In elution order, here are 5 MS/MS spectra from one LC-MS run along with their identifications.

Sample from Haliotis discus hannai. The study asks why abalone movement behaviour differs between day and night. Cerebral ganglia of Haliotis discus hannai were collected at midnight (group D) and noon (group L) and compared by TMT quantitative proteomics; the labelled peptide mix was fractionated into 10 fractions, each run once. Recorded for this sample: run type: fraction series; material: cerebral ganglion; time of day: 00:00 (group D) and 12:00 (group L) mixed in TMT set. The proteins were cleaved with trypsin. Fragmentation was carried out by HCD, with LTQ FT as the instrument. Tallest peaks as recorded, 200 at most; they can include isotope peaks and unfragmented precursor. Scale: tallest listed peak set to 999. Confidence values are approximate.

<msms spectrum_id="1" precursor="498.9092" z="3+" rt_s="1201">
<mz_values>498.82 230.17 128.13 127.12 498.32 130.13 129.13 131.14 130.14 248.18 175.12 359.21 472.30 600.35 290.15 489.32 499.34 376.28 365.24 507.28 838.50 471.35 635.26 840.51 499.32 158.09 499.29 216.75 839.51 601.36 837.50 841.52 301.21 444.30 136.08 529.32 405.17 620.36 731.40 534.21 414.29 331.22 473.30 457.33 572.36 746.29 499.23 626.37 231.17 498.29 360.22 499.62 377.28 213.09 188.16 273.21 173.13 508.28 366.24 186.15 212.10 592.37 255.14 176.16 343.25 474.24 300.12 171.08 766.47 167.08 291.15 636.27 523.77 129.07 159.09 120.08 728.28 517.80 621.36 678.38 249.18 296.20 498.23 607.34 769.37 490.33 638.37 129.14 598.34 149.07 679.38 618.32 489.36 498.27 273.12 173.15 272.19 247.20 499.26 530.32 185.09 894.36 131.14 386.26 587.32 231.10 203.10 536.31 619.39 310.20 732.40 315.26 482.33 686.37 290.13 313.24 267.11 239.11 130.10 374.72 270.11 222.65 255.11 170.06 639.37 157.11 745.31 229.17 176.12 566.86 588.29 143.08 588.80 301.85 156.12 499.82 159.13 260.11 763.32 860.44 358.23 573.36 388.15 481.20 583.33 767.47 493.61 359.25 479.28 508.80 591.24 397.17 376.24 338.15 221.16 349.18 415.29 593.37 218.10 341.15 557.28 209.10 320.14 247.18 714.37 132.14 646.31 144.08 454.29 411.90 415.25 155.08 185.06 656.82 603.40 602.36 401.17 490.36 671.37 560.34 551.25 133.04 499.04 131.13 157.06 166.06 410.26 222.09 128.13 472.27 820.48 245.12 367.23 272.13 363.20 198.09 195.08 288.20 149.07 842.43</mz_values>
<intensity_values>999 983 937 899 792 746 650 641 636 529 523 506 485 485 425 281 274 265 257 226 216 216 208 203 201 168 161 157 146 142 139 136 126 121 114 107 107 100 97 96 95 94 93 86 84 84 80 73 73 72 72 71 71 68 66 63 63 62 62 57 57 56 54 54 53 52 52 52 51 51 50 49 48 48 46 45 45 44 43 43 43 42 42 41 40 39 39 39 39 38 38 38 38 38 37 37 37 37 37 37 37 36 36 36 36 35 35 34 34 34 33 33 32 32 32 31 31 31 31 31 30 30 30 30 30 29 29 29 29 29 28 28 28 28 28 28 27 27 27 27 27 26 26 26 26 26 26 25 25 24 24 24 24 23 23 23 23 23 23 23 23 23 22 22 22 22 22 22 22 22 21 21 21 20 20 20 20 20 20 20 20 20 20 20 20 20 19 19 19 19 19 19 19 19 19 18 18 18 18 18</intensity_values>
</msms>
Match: (tmt)-EIQMQTEDDR isolated at M+1
Match probability: 0.99
Share of listed intensity explained: 49% | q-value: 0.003
Identified fragments: reporter ion at 127.12, reporter ion at 128.13, reporter ion at 128.13, reporter ion at 129.13, reporter ion at 129.14, reporter ion at 130.13, reporter ion at 130.14, reporter ion at 131.13, reporter ion at 131.14, reporter ion at 131.14, reporter ion M+1 at 132.14, y(1)-H2O at 157.11, y(1)-NH3 at 158.09, y(1) at 175.12, y(1) M+1 at 176.12, intact tag at 230.17, intact tag M+1 at 231.17, y(2)-H2O at 272.13, y(2)-NH3 at 273.12, y(2) at 290.15, y(2) M+1 at 291.15, a(1) at 331.22, b(1) at 359.21, b(1) M+1 at 360.22, y(3)-NH3 at 388.15, y(3) at 405.17, a(2) at 444.30, b(2)-H2O at 454.29, b(2) at 472.30, b(2) M+1 at 473.30, y(4) at 534.21, a(3) at 572.36, a(3) M+1 at 573.36, b(3)-NH3 at 583.33, b(3) at 600.35, b(3) M+1 at 601.36, b(3) M+2 at 602.36, y(5) at 635.26, y(5) M+1 at 636.27, b(4)-NH3 at 714.37, b(4) at 731.40, b(4) M+1 at 732.40, y(6)-H2O at 745.31, y(6)-NH3 at 746.29, y(6) at 763.32, b(5)-NH3 at 842.43, y(7) at 894.36

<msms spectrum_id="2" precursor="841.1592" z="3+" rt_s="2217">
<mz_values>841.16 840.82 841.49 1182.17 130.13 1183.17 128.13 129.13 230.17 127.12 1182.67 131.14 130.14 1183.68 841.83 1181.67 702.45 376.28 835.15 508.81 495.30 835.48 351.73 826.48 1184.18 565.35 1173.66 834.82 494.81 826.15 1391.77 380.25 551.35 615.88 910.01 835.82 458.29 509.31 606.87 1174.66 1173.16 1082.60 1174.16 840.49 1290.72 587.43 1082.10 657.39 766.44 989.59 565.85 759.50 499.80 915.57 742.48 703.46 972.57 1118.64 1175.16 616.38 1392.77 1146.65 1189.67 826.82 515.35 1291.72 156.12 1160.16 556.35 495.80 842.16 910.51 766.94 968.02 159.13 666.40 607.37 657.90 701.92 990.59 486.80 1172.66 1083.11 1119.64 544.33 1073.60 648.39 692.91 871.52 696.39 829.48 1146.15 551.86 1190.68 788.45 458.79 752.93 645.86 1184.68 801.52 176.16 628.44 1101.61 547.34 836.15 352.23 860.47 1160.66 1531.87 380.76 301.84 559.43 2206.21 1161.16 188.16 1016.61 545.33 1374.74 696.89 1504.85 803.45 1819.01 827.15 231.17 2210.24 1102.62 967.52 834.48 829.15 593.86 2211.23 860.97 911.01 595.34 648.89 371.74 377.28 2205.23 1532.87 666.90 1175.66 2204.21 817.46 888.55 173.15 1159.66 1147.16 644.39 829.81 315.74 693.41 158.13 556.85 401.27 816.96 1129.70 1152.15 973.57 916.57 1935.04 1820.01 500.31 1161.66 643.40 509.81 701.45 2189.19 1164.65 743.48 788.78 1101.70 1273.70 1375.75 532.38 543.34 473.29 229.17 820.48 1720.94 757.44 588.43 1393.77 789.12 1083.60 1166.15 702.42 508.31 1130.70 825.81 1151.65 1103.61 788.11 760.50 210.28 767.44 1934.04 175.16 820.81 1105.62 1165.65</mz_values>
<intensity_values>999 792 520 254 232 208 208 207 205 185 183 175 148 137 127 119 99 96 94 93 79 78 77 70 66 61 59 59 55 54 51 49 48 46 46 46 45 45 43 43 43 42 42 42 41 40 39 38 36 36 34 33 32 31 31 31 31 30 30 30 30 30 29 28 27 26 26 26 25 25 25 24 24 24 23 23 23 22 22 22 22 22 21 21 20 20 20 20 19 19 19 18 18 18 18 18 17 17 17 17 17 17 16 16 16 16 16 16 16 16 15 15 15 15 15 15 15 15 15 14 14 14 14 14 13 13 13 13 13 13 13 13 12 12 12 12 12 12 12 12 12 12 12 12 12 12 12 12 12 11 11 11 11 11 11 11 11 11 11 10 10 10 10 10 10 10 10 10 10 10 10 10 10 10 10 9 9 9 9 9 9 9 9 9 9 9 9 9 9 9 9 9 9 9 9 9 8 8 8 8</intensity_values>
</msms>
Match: (tmt)-K(tmt)DVNTLTTAETENLRK(tmt) isolated at M+1
Match probability: 0.99
Share of listed intensity explained: 74% | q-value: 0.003
Identified fragments: reporter ion at 127.12, reporter ion at 128.13, reporter ion at 129.13, reporter ion at 130.13, reporter ion at 130.14, reporter ion at 131.14, intact tag at 230.17, intact tag M+1 at 231.17, b(2)^2 at 351.73, b(2)^2 M+1 at 352.23, y(4)-NH3^2 at 371.74, y(1) at 376.28, y(1) M+1 at 377.28, y(4)^2 at 380.25, y(4)^2 M+1 at 380.76, b(3)^2 at 401.27, b(4)^2 at 458.29, b(4)^2 M+1 at 458.79, y(6)^2 at 495.30, y(6)^2 M+1 at 495.80, b(5)-H2O^2 at 499.80, b(5)-H2O^2 M+1 at 500.31, b(5)^2 at 508.81, b(5)^2 M+1 at 509.31, b(5)^2 M+2 at 509.81, y(2)-NH3 at 515.35, y(2) at 532.38, b(6)-H2O^2 at 556.35, b(6)-H2O^2 M+1 at 556.85, a(1) at 559.43, b(6)^2 at 565.35, b(6)^2 M+1 at 565.85, b(1) at 587.43, b(1) M+1 at 588.43, y(8)^2 at 595.34, b(7)-H2O^2 at 606.87, b(7)-H2O^2 M+1 at 607.37, b(7)^2 at 615.88, b(7)^2 M+1 at 616.38, y(3)-NH3 at 628.44, y(9)^2 at 645.86, b(8)-H2O^2 at 657.39, b(8)-H2O^2 M+1 at 657.90, b(8)^2 at 666.40, b(8)^2 M+1 at 666.90, b(9)-H2O^2 at 692.91, b(9)-H2O^2 M+1 at 693.41, y(10)^2 at 696.39, y(10)^2 M+1 at 696.89, b(9)^2 at 701.92, b(9)^2 M+1 at 702.42, b(2) at 702.45, b(2) M+1 at 703.46, y(4)-NH3 at 742.48, y(4)-NH3 M+1 at 743.48, y(11)^2 at 752.93, b(10)-H2O^2 at 757.44, y(4) at 759.50, y(4) M+1 at 760.50, b(10)^2 at 766.44, b(10)^2 M+1 at 766.94, b(10)^2 M+2 at 767.44, b(3) at 801.52, y(12)^2 at 803.45, b(11)^2 at 816.96, b(11)^2 M+1 at 817.46, precursor-H2O^3 at 834.82, precursor-H2O^3 M+1 at 835.15, precursor-H2O^3 M+2 at 835.48, precursor-H2O^3 M+3 at 835.82, precursor^3 at 840.82, precursor^3 M+1 at 841.16, precursor^3 M+2 at 841.49, precursor^3 M+3 at 841.83, y(13)^2 at 860.47, y(13)^2 M+1 at 860.97, y(5)-NH3 at 871.52, y(5) at 888.55, y(14)^2 at 910.01, y(14)^2 M+1 at 910.51, y(14)^2 M+2 at 911.01, b(4) at 915.57, b(4) M+1 at 916.57, y(15)^2 at 967.52, y(15)^2 M+1 at 968.02, y(6)-NH3 at 972.57, y(6)-NH3 M+1 at 973.57, y(6) at 989.59, y(6) M+1 at 990.59, b(5) at 1016.61, y(7)-NH3 at 1101.61, a(6) at 1101.70, y(7)-NH3 M+1 at 1102.62, y(7) at 1118.64, y(7) M+1 at 1119.64, b(6) at 1129.70, b(6) M+1 at 1130.70, y(8)-NH3 at 1172.66, y(8)-NH3 M+1 at 1173.66, y(8)-NH3 M+2 at 1174.66, y(8)-NH3 M+3 at 1175.66, y(8) at 1189.67, y(8) M+1 at 1190.68, y(9)-NH3 at 1273.70, y(9) at 1290.72, y(9) M+1 at 1291.72, y(10)-NH3 at 1374.74, y(10)-NH3 M+1 at 1375.75, y(10) at 1391.77, y(10) M+1 at 1392.77, y(10) M+2 at 1393.77, y(11) at 1504.85, b(10) at 1531.87, b(10) M+1 at 1532.87, y(14) at 1819.01, y(14) M+1 at 1820.01, y(15) at 1934.04, y(15) M+1 at 1935.04

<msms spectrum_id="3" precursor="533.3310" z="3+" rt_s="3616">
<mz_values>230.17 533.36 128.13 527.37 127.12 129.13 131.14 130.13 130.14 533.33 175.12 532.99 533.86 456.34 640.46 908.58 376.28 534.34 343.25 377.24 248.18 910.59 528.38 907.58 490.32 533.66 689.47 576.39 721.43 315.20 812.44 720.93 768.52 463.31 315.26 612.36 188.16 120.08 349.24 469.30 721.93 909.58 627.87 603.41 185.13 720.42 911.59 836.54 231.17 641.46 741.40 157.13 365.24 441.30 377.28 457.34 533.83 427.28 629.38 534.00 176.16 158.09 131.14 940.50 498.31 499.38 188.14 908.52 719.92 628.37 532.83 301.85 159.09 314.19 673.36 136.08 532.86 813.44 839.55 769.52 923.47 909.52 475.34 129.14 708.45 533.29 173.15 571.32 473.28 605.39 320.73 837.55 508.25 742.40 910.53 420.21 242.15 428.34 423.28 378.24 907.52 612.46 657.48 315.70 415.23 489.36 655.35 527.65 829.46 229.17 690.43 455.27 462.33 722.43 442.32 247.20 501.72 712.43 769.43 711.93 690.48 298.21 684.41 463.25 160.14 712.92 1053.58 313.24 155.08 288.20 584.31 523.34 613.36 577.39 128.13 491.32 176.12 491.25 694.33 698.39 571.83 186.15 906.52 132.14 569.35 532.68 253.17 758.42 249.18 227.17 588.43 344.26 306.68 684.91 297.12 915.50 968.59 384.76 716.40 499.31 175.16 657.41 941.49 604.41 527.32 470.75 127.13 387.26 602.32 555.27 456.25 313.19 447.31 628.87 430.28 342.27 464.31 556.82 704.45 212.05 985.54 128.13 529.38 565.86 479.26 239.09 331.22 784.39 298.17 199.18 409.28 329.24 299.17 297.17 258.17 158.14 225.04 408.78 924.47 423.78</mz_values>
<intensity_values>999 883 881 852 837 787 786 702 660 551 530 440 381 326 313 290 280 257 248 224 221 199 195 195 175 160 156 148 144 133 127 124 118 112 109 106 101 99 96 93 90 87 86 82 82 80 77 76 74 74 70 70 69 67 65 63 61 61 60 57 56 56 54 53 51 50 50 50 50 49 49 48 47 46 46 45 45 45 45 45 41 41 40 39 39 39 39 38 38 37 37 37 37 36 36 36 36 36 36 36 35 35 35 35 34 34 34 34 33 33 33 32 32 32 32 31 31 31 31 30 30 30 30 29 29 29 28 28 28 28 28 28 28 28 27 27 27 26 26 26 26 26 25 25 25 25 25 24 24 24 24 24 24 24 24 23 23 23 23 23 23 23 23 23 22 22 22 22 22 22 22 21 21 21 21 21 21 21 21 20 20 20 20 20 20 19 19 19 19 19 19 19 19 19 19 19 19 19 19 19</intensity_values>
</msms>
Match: (tmt)-LLALQAENALRR isolated at M+1
Match probability: 0.99
Share of listed intensity explained: 60% | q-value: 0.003
Identified fragments: reporter ion at 127.12, reporter ion at 127.13, reporter ion at 128.13, reporter ion at 128.13, reporter ion at 128.13, reporter ion at 129.13, reporter ion at 129.14, reporter ion at 130.13, reporter ion at 130.14, reporter ion at 131.14, reporter ion at 131.14, reporter ion M+1 at 132.14, y(1)-NH3 at 158.09, y(1) at 175.12, y(1) M+1 at 176.12, intact tag at 230.17, intact tag M+1 at 231.17, y(4)^2 at 258.17, internal LAL at 298.21, internal NAL at 299.17, y(5)-NH3^2 at 306.68, internal ALQ at 313.19, y(2)-NH3 at 314.19, y(5)^2 at 315.20, a(1) at 315.26, y(5)^2 M+1 at 315.70, y(2) at 331.22, b(1) at 343.25, b(1) M+1 at 344.26, y(7)^2 at 415.23, y(3)-NH3 at 427.28, a(2) at 428.34, internal NALR at 455.27, b(2) at 456.34, b(2) M+1 at 457.34, y(8)-NH3^2 at 470.75, y(8)^2 at 479.26, y(4)-NH3 at 498.31, y(4)-NH3 M+1 at 499.31, a(3) at 499.38, precursor-NH3^3 at 527.32, b(3) at 527.37, precursor-NH3^3 M+1 at 527.65, b(3) M+1 at 528.38, b(3) M+2 at 529.38, precursor^3 at 532.99, precursor^3 M+1 at 533.33, precursor^3 M+2 at 533.66, precursor^3 M+3 at 534.00, y(10)^2 at 571.32, y(10)^2 M+1 at 571.83, y(5)-NH3 at 612.36, a(4) at 612.46, y(5)-NH3 M+1 at 613.36, y(11)^2 at 627.87, y(11)^2 M+1 at 628.37, y(11)^2 M+2 at 628.87, y(5) at 629.38, b(4) at 640.46, b(4) M+1 at 641.46, b(11)^2 at 711.93, b(11)^2 M+1 at 712.43, b(11)^2 M+2 at 712.92, y(6)-NH3 at 741.40, y(6)-NH3 M+1 at 742.40, y(6) at 758.42, b(5) at 768.52, b(5) M+1 at 769.52, y(7)-NH3 at 812.44, y(7)-NH3 M+1 at 813.44, y(7) at 829.46, b(6) at 839.55, y(8)-NH3 at 940.50, y(8)-NH3 M+1 at 941.49, b(7) at 968.59, y(9)-NH3 at 1053.58

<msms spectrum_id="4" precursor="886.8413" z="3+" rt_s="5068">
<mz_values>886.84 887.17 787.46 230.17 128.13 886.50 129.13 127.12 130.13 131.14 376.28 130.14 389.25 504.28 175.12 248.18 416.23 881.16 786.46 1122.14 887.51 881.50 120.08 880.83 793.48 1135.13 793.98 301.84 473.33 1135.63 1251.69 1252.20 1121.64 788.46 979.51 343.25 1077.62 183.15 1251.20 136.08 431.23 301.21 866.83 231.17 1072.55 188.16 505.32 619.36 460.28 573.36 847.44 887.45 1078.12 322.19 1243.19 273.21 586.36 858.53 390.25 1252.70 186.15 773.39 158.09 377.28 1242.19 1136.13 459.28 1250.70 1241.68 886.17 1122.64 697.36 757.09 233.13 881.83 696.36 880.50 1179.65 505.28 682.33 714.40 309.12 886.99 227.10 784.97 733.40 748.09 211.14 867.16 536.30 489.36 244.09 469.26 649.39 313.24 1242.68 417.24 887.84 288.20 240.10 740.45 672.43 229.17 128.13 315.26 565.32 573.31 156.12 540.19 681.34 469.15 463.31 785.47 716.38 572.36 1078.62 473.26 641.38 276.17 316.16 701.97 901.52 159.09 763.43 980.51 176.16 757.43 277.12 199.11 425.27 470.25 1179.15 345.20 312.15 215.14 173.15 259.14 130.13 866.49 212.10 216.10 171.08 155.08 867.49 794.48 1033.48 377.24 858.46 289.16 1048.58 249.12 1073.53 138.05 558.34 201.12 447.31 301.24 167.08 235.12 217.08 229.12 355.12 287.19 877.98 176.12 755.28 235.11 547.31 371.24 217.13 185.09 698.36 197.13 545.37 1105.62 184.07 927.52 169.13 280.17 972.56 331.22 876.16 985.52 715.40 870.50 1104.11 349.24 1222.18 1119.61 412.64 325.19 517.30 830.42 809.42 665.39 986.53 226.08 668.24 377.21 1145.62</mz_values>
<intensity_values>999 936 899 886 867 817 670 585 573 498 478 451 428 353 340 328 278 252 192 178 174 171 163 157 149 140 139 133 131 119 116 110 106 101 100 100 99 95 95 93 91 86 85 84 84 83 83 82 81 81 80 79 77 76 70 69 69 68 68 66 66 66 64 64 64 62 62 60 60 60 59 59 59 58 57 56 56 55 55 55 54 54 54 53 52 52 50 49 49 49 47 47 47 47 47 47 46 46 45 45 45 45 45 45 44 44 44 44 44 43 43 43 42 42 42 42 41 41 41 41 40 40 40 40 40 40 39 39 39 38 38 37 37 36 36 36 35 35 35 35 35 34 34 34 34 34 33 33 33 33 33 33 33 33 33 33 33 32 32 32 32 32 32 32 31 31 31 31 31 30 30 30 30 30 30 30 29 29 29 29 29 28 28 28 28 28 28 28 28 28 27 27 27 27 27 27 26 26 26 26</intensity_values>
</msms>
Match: (tmt)-ADGLQGSVDRLK(tmt)LQVDDLTR isolated at M+1
Match probability: 0.90
Share of listed intensity explained: 58% | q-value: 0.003
Identified fragments: reporter ion at 127.12, reporter ion at 128.13, reporter ion at 128.13, reporter ion at 129.13, reporter ion at 130.13, reporter ion at 130.13, reporter ion at 130.14, reporter ion at 131.14, y(1)-NH3 at 158.09, y(1) at 175.12, y(1) M+1 at 176.12, intact tag at 230.17, intact tag M+1 at 231.17, y(2)-NH3 at 259.14, a(1) at 273.21, y(2) at 276.17, b(1) at 301.21, y(3)-H2O at 371.24, y(3) at 389.25, y(3) M+1 at 390.25, b(2) at 416.23, b(2) M+1 at 417.24, b(3) at 473.26, y(4) at 504.28, y(4) M+1 at 505.28, b(5) at 714.40, b(5) M+1 at 715.40, y(18)^3 at 748.09, y(11)-NH3^2 at 784.97, y(11)-NH3^2 M+1 at 785.47, y(11)^2 at 793.48, y(11)^2 M+1 at 793.98, y(11)^2 M+2 at 794.48, b(7) at 858.46, precursor-H2O^3 at 880.50, precursor-NH3^3 at 880.83, precursor-NH3^3 M+1 at 881.16, precursor-NH3^3 M+2 at 881.50, precursor-NH3^3 M+3 at 881.83, precursor^3 at 886.50, precursor^3 M+1 at 886.84, precursor^3 M+2 at 887.17, precursor^3 M+3 at 887.51, y(15)^2 at 972.56, b(9) at 1072.55, b(16)^2 at 1077.62, b(16)^2 M+1 at 1078.12, b(16)^2 M+2 at 1078.62, y(18)^2 at 1121.64, y(18)^2 M+1 at 1122.14, y(18)^2 M+2 at 1122.64, b(17)^2 at 1135.13, b(17)^2 M+1 at 1135.63, b(17)^2 M+2 at 1136.13, y(19)^2 at 1179.15, y(19)^2 M+1 at 1179.65

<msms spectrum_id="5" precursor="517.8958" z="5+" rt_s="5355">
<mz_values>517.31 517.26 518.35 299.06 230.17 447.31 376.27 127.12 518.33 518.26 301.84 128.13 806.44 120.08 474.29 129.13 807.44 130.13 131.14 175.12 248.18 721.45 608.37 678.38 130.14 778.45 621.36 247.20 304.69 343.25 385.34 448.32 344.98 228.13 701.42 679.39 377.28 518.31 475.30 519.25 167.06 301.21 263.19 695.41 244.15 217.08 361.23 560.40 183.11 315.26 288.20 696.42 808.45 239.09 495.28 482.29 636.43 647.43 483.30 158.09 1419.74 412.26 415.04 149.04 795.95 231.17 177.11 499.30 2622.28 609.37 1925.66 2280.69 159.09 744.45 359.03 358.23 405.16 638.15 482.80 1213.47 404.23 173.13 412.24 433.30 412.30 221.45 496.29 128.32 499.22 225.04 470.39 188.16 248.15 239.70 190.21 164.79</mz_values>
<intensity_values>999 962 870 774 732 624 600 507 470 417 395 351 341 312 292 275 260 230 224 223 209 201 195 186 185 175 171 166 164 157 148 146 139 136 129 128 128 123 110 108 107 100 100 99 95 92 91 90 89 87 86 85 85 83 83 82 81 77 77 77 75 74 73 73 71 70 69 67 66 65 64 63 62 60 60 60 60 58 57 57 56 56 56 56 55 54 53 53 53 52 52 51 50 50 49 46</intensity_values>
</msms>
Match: (tmt)-HQLIIEIDTLQGMTDSLAK(tmt) isolated at M+1
Match probability: 0.98
Share of listed intensity explained: 32% | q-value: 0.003
Identified fragments: reporter ion at 127.12, reporter ion at 128.13, reporter ion at 129.13, reporter ion at 130.13, reporter ion at 130.14, reporter ion at 131.14, intact tag at 230.17, intact tag M+1 at 231.17, b(2)^2 at 248.15, b(3)^2 at 304.69, b(4)^2 at 361.23, y(1) at 376.27, y(1) M+1 at 377.28, y(2) at 447.31, y(2) M+1 at 448.32, b(6)^2 at 482.29, b(6)^2 M+1 at 482.80, b(2) at 495.28, b(2) M+1 at 496.29, y(3) at 560.40, b(3) at 608.37, b(3) M+1 at 609.37, y(4) at 647.43, b(4) at 721.45, y(5)-H2O at 744.45, b(12)^2 at 795.95